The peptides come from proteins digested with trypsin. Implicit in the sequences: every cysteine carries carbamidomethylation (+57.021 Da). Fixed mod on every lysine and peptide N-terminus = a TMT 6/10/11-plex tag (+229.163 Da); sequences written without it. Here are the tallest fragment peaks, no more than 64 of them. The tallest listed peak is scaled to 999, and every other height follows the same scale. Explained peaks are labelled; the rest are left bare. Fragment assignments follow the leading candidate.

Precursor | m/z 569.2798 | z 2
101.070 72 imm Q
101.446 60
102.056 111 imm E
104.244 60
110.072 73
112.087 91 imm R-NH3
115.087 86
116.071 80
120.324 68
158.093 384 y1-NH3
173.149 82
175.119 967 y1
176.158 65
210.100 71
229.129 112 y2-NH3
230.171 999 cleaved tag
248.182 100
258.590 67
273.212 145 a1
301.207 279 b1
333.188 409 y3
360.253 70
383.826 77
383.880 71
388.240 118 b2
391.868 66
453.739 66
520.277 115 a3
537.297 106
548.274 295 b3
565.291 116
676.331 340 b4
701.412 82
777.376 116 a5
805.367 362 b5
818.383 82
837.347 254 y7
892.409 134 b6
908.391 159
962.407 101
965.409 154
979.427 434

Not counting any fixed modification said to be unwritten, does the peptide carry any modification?
No, there is none to report.

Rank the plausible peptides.
ASCQESAR
Conf.: 98%

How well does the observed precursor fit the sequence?
Calculation gives m/z 569.2796, hence an error of +0.3 ppm.

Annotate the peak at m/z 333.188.
m/z 333.188 represents y3, namely the last 3 residues (SAR), charge 1+.

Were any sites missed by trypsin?
No.

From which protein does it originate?
NF-kappa-B essential modulator (IKBKG, Q9Y6K9), residues 345 to 352.